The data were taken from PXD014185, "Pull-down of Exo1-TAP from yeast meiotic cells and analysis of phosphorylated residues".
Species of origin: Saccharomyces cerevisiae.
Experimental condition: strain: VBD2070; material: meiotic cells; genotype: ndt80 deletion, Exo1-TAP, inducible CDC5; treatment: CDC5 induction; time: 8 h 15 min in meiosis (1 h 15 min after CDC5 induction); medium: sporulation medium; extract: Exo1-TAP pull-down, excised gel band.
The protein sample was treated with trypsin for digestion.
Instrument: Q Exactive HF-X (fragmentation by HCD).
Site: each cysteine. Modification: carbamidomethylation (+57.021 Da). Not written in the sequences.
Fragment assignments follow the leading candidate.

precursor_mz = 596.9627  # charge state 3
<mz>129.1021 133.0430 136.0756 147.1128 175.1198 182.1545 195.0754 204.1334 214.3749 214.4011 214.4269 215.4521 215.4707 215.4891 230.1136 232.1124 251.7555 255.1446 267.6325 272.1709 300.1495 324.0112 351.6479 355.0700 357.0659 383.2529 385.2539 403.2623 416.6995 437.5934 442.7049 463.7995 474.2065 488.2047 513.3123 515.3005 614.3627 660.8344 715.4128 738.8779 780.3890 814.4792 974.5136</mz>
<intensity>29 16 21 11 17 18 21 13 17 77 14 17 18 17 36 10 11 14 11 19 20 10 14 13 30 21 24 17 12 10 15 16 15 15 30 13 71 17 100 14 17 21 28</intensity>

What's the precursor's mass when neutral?
Using (m/z − 1.00728) × 3, the mass is 1787.866 Da.

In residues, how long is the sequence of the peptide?
Length: 15 residues.

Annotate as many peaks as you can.
175.1198 [y1 +R], 272.1709 [y2 +P], 385.2539 [y3 +L], 513.3123 [y4 +Q], 614.3627 [y5 +T], 715.4128 [y6 +T], 814.4792 [y7 +V], 974.5136 [y8 +C], 780.3890 [y13++], 230.1136 [b2 +TQ], 351.6479 [b6++], 488.2047 [b8++ +LC], 255.1446 [y2-NH3], 133.0430 [imm C(cam)]

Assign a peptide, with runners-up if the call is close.
TQM(ox)SHTLCVTTQLPR (firm, 98%)

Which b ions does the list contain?
b2, b6 and b8.